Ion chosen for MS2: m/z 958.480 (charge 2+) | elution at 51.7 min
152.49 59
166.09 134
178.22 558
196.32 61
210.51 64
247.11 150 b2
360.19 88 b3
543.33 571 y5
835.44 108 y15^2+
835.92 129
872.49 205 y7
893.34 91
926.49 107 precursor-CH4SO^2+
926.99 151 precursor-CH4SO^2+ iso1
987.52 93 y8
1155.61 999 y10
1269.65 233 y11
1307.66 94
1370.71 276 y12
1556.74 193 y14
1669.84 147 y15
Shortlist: {"VM(+15.99)LGETNPADSK(+114.04)PGTIR": "99%"}
PTMs: oxidation on M2 and a diglycine remnant of ubiquitin on K12; Formula: C79H134N24O29S; Calculated monoisotopic mass: 1914.9469 Da; Intensity explained: 74%; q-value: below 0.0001; Measured neutral mass: 1914.945 Da; Order not fixed by the main ion series: V1-M2, G4-E5, P8-A9, S11-K12, P13-R17

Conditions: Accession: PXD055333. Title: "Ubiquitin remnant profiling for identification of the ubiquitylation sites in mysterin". The sample is from Homo sapiens. Recorded for this sample: strain: HEK293T; material: cells; genotype: mysterin wild type overexpression; extract: K-ε-GG ubiquitin remnant peptide enrichment. enzyme=trypsin. Measured on Orbitrap Fusion Lumos (HCD).